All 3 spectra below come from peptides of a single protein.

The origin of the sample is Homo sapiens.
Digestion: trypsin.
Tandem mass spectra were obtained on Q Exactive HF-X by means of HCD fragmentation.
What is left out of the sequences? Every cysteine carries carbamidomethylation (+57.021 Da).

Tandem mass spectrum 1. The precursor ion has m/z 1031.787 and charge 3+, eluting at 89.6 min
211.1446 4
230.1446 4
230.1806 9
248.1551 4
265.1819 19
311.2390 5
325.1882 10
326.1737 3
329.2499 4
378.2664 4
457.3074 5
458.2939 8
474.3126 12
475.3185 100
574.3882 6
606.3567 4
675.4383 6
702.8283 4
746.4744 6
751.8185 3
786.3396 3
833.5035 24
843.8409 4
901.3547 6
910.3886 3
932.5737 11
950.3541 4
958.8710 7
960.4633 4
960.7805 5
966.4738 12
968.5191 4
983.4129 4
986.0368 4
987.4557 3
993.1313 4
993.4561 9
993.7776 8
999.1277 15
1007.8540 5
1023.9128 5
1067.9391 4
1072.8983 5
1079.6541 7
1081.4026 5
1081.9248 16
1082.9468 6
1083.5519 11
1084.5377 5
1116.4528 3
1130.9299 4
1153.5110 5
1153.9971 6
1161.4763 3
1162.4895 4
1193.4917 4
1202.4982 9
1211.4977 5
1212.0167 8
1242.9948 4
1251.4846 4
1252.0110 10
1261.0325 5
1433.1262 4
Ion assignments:
y2 +NK[+4.0251]	265.1819
y3 +L	378.2664
y4 +P	475.3185
y5 +V	574.3882
y6 +T	675.4383
y7 +A	746.4744
y8 +S	833.5035
y9 +V	932.5737
y10 +F	1079.6541
b2 +K[+4.0251]P	230.1806
b3 +V	329.2499
b5 +NY	606.3567
b8 +SQF	968.5191
b9 +D	1083.5519
b12^2+ +HS[+79.9663]D	751.8185
b15^2+ +S[+79.9663]DD	950.3541
b16^2+ +D	1007.8540
b17^2+ +F	1081.4026
b18^2+ +V	1130.9299
y2-NH3	248.1551
y4-H2O	457.3074
y4-NH3	458.2939
b3-H2O	311.2390
b12-H3PO4^2+	702.8283
b14-H3PO4^2+	843.8409
b15-H3PO4^2+	901.3547
b16-H3PO4^2+	958.8710
b21-H3PO4^2+	1211.4977
b21-H2O^2+	1251.4846
b22-H3PO4^2+	1261.0325
prec-H3PO4^3+	999.1277
internal PL	211.1446
internal PLN	325.1882
Assignment: K[+4.0251]PVNYSQFDHS[+79.9663]DS[+79.9663]DDDFVSATVPLNK[+4.0251]
Confidence in the match: 98%

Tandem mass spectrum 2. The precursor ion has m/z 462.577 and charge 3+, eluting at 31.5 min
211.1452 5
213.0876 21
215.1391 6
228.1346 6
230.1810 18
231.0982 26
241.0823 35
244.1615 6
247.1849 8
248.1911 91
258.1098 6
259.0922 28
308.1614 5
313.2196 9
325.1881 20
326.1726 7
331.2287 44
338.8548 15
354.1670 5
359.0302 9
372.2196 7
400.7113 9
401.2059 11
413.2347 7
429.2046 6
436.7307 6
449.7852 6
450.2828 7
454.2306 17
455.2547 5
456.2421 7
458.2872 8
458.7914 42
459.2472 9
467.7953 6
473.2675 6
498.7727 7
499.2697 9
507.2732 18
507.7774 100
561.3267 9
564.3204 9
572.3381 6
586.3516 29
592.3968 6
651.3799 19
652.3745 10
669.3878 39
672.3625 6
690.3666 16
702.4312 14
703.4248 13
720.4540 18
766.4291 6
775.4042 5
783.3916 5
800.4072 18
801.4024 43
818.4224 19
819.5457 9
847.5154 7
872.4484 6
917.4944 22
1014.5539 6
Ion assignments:
y2 +PK[+4.0251]	248.1911
y3 +T[+79.9663]	429.2046
y4 +K[+4.0251]	561.3267
y5 +E	690.3666
y6 +Q	818.4224
y7 +V	917.4944
y7^2+	459.2472
y8 +P	1014.5539
y8^2+	507.7774
y8^3+	338.8548
y9^2+ +I	564.3204
b2 +EE	259.0922
y2-H2O	230.1810
y3-H3PO4	331.2287
y5-H3PO4	592.3968
y5-H2O	672.3625
y6-H3PO4	720.4540
y6-H2O	800.4072
y6-NH3	801.4024
y6-H2O^2+	400.7113
y6-NH3^2+	401.2059
y8-H3PO4^2+	458.7914
y8-H2O^2+	498.7727
y8-NH3^2+	499.2697
b2-H2O	241.0823
b3-H2O	354.1670
a2	231.0982
internal IP	211.1452
internal VQ	228.1346
internal QE	258.1098
internal PVQ	325.1881
internal PVQE	454.2306
internal PVQEK[+4.0251]	586.3516
Assignment: EEIPVQEK[+4.0251]T[+79.9663]PK[+4.0251]
Confidence in the match: 99%

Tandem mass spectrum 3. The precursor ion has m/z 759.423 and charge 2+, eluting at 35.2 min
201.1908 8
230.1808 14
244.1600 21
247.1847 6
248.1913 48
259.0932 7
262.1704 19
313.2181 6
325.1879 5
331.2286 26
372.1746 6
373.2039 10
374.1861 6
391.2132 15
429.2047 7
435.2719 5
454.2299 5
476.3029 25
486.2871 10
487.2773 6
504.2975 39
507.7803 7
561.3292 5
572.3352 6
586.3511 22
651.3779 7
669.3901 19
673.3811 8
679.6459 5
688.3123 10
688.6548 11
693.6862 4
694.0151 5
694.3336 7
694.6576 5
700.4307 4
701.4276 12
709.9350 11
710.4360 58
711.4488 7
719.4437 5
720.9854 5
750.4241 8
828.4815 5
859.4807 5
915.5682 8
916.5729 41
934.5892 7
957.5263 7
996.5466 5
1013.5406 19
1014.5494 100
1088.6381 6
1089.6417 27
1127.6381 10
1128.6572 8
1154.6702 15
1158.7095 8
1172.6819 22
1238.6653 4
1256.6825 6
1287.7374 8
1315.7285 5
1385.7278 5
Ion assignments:
y2 +PK[+4.0251]	248.1913
y3 +T[+79.9663]	429.2047
y4 +K[+4.0251]	561.3292
y8	1014.5494
y8^2+	507.7803
y9 +I	1127.6381
y10 +E	1256.6825
y11 +E	1385.7278
b2 +K[+4.0251]E	262.1704
b3 +E	391.2132
b4 +I	504.2975
b6 +PV	700.4307
b7 +Q	828.4815
b8 +E	957.5263
b9 +K[+4.0251]	1089.6417
y2-H2O	230.1808
y3-H3PO4	331.2286
y8-H3PO4	916.5729
y8-H2O	996.5466
y10-H3PO4	1158.7095
y10-H2O	1238.6653
y11-H3PO4	1287.7374
b2-H2O	244.1600
b3-H2O	373.2039
b3-NH3	374.1861
b4-H2O	486.2871
b4-NH3	487.2773
b10-H3PO4	1172.6819
a4	476.3029
prec-H3PO4^2+	710.4360
prec-H2O^2+	750.4241
internal EE	259.0932
internal PVQ	325.1879
internal PVQE	454.2299
internal PVQEK[+4.0251]	586.3511
Assignment: K[+4.0251]EEIPVQEK[+4.0251]T[+79.9663]PK[+4.0251]
Confidence in the match: 99%

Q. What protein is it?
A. RAD51-associated protein 1 (RAD51AP1, Q96B01).

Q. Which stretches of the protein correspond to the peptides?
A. KPVNYSQFDHSDSDDDFVSATVPLNK (9-34), KEEIPVQEKTPK (57-68), EEIPVQEKTPK (58-68).

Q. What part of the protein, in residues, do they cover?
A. 11% coverage, from 38 of 352 residues.